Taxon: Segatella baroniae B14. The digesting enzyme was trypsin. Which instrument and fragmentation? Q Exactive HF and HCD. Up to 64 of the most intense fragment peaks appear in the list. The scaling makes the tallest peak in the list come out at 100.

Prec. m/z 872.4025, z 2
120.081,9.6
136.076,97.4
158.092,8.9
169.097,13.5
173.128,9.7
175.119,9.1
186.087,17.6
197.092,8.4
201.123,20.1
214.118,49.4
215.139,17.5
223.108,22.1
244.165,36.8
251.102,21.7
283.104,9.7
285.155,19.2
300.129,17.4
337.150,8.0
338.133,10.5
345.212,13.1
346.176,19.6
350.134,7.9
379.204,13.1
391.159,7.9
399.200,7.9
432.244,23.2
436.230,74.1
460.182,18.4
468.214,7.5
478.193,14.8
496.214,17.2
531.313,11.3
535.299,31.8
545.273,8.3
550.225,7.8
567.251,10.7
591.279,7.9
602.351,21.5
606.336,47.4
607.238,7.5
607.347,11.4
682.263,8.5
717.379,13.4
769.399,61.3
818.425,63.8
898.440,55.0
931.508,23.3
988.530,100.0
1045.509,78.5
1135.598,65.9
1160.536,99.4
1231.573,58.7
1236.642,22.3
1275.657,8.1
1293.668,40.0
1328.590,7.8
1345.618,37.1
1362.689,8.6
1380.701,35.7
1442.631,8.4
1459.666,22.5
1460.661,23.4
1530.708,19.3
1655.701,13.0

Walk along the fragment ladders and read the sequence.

The precursor has m/z 872.4025 and charge 2+, which gives a neutral mass of 1742.790 Da.

Start at 19.018 (water plus a proton) and follow the y series from the C-terminus:
y1 175.119: +156.101 = R
y3 379.204: +204.085 = possibly F + G
y4 436.230: +57.026 = G
y5 535.299: +99.069 = V
y6 606.336: +71.037 = A
y7 769.399: +163.063 = Y
y8 898.440: +129.041 = E
y9 1045.509: +147.069 = F
y10 1160.536: +115.027 = D
y11 1231.573: +71.037 = A
y12 1345.618: +114.045 = N
y13 1459.666: +114.048 = N
y14 1530.708: +71.042 = A
Between the last y ion and the whole peptide (MH+): 213.09 = an unresolved gap

b ladder, read from the N-terminal end, beginning with a proton (1.007):
b2 214.118: +213.111 = possibly G + R, or N + V
b3 285.155: +71.037 = A
b4 399.200: +114.045 = N

From these steps alone: [213.111]ANNADFEYAVG[204.085]R.

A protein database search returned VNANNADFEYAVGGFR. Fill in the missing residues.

VN weighs 213.111, for the gap of 213.111.
GF weighs 204.090, for the gap of 204.085.
Peptide mass: 1742.801 Da (calculated).

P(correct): 90%
Fragment ions: imm(F) at 120.08, imm(Y) at 136.08, y1-NH3 at 158.09, y1 at 175.12, int. NA at 186.09, b2-NH3 at 197.09, b2 at 214.12, b3 at 285.16, int. NAN at 300.13, y3 at 379.20, b4 at 399.20, y4 at 436.23, b5-NH3 at 496.21, y5 at 535.30, b6-NH3 at 567.25, y6 at 606.34, y7 at 769.40, y8 at 898.44, y9 at 1045.51, y10 at 1160.54, y11 at 1231.57, y12-NH3 at 1328.59, y12 at 1345.62, y13-NH3 at 1442.63, y13 at 1459.67, y13 isotope at 1460.66, y14 at 1530.71
Further peaks fit a co-eluting peptide: ISYSGTFGITDAVSTPK, charge 2, m/z 872.44; its peaks: b2 at 201.12, y2 at 244.17, y3 at 345.21, y4 at 432.24, y5 at 531.31, y6 at 602.35, y7 at 717.38, y8 at 818.43, y9 at 931.51, y10 at 988.53, y11 at 1135.60, y12 at 1236.64, y13 at 1293.67, y14 at 1380.70